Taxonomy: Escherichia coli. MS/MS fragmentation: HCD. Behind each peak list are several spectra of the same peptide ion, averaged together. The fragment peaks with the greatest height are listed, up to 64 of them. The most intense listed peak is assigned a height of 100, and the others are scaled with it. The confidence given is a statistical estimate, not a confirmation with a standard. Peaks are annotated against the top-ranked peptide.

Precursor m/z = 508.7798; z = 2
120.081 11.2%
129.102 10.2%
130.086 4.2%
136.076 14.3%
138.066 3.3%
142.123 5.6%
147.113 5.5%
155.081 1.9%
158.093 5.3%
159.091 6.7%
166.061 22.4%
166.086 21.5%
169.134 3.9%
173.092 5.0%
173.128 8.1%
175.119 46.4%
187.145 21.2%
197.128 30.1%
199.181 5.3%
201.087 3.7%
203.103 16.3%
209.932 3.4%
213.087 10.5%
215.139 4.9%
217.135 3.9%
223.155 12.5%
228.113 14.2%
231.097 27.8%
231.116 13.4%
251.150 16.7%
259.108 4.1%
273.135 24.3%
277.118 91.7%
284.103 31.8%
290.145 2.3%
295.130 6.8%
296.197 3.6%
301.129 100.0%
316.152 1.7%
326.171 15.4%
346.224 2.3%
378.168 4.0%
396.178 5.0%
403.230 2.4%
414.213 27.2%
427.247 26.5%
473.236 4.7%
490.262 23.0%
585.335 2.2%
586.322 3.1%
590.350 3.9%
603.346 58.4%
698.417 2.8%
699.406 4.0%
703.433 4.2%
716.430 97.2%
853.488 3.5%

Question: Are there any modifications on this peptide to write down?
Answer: The answer is no.

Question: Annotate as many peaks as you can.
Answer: 175.119 = y1 +R | 290.145 = y2 +D | 403.230 = y3 +I | 490.262 = y4 +S | 603.346 = y5 +I | 716.430 = y6 +L | 853.488 = y7 +H | 427.247 = y7^2 | 301.129 = b2 +YH | 414.213 = b3 +L | 158.093 = y1-NH3 | 473.236 = y4-NH3 | 585.335 = y5-H2O | 586.322 = y5-NH3 | 698.417 = y6-H2O | 699.406 = y6-NH3 | 273.135 = a2 | 223.155 = int HL-CO | 251.150 = int HL | 316.152 = int SID | 136.076 = Y immonium

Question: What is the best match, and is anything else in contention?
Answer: YHLISIDR
Confidence in the match: 0.99